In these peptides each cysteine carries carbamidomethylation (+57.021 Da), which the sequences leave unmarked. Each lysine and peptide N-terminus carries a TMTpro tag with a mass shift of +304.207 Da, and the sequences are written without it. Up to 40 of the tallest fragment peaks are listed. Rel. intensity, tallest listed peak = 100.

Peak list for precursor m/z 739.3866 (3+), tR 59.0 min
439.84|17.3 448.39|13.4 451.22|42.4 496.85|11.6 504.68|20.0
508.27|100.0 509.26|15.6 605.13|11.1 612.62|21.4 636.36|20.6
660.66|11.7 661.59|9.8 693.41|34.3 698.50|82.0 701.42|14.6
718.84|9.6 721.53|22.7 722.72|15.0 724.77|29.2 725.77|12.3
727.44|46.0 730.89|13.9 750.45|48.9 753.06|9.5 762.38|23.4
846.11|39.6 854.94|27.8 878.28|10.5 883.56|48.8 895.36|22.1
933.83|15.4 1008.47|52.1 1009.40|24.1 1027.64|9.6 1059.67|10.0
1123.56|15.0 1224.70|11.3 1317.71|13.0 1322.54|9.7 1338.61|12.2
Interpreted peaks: 451.22 = y1, 508.27 = y2, 636.36 = y3, 693.41 = y4, 750.45 = y5, 439.84 = y7^2+, 496.85 = y8^2+, 605.13 = y10^2+, 895.36 = b5, 1008.47 = b6, 504.68 = b6^2+, 1123.56 = b7, 1224.70 = b8, 612.62 = b8^2+, 1338.61 = b9, 698.50 = b10^2+, 762.38 = b12^2+, 854.94 = b14^2+, 883.56 = b15^2+, 724.77 = b11-H2O^2+, 846.11 = b14-H2O^2+, 878.28 = b5-NH3 or y7, 509.26 = y2 iso1, 1009.40 = b6 iso1
Proposed peptide: DQEFAIDTNGAGGQGK (near certain)
Elemental formula: C82[13C]14H152N22[15N]4O33
Theoretical neutral mass: 2215.1366 Da
Intensity explained: 76%
Protein match: Filamin-B (Flnb, Q80X90)
Protein positions: 961-976
Taxon: Mus musculus

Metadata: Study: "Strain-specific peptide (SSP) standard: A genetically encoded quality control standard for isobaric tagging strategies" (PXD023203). Derived from Mus musculus. The sample: material: liver; mixed channels: liver from 8 mouse strains (129S1/SvImJ, A/J, C57BL/6J, CAST/EiJ, NOD/ShiLtJ, NZO/HlLtJ, PWK/PhJ, WSB/EiJ). Digestion of the proteins employed trypsin. The peptide ions were fragmented by CID; the mass spectrometer was Orbitrap Eclipse. The fragment scans are low resolution (about ±0.5 m/z).